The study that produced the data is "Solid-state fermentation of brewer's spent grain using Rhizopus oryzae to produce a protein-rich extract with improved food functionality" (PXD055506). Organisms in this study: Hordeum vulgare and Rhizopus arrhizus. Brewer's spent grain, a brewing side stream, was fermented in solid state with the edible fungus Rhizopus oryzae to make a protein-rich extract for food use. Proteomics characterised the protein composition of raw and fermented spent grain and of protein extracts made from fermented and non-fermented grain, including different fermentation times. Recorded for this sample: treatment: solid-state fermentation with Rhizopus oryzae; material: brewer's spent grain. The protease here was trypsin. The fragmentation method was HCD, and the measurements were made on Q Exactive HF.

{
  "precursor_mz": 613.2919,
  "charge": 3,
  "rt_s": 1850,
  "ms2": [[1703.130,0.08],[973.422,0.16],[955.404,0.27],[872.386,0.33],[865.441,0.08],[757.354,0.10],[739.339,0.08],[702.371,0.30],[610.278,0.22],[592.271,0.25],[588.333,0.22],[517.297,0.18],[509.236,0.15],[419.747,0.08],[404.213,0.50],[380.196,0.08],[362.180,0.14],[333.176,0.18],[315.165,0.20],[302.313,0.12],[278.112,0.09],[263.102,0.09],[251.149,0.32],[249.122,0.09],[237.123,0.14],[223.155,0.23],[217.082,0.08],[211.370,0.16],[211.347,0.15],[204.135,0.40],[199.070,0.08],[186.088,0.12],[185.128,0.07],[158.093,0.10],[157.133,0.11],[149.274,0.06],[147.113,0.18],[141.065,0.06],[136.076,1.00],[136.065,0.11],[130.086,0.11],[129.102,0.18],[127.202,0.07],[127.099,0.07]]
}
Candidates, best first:
- HLEETFDTYNAIAEGK | 99%
Mods: none; Molecular formula: C81H120N20O29; Monoisotopic mass: 1836.8530 Da; Share of listed intensity explained: 86%; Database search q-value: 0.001; From protein: fumarate reductase (NADH) (G6F51_007748, A0A9P7C9L2); Location: 359-374; Precursor neutral mass: 1836.854 Da; Order not fixed by the main ion series: H1-L2
Matched peaks: 129.102 (y1-H2O) | 130.086 (y1-NH3) | 136.076 (immonium Y) | 147.113 (y1) | 157.133 (internal-AI-CO) | 158.093 (internal-NA-CO) | 185.128 (internal-AI) | 186.088 (internal-NA) | 199.070 (internal-DT-H2O) | 204.135 (y2) | 217.082 (internal-DT) | 223.155 (a2) | 249.122 (internal-TF) | 251.149 (b2) | 263.102 (internal-FD) | 278.112 (internal-YN) | 315.165 (y3-H2O) | 333.176 (y3) | 362.180 (b3-H2O) | 380.196 (b3) | 404.213 (y4) | 509.236 (b4) | 517.297 (y5) | 588.333 (y6) | 592.271 (b5-H2O) | 610.278 (b5) | 702.371 (y7) | 739.339 (b6-H2O) | 757.354 (b6) | 865.441 (y8) | 872.386 (b7) | 955.404 (b8-H2O) | 973.422 (b8)